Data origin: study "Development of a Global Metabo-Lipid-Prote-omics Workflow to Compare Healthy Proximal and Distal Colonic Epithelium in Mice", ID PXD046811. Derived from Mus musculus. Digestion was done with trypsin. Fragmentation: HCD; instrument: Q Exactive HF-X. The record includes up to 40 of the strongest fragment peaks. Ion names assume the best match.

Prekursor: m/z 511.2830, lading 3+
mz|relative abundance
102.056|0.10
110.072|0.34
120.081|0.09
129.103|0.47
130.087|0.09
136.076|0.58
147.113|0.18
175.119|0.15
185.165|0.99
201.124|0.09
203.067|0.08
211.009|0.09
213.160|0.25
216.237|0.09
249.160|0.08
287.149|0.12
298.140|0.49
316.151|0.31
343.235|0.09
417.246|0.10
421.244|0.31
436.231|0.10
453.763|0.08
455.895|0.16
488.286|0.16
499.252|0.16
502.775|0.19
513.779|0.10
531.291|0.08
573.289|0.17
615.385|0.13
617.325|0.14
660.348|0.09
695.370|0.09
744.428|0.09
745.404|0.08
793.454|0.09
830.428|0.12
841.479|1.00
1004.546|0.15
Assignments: 147.11 = y1; 343.24 = y3; 615.39 = y6; 744.43 = y7; 841.48 = y8; 421.24 = y8(2+); 1004.55 = y9; 502.78 = y9(2+); 660.35 = y12(2+); 213.16 = b2; 129.10 = y1-18; 130.09 = y1-17; 185.17 = a2; 201.12 = internal SL; 203.07 = internal N(deam)S; 298.14 = internal N(deam)SL-18; 316.15 = internal N(deam)SL; 499.25 = internal PEGSK; 102.06 = imm. E; 136.08 = imm. Y
Best candidate: LVN(deam)SLYPEGSKPVK, probability 0.95
Mods: deamidation on N3
Elemental formula: C70H114N16O22
Calculated mass: 1530.8294 Da
Share of listed intensity explained: 71%
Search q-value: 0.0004
Protein match: Transgelin (Tagln, P37804)
Position in protein: 65-78
Taxon: Mus musculus
Residues whose order the peaks leave open: L1-V2, N3-L5, G9-K11, P12-V13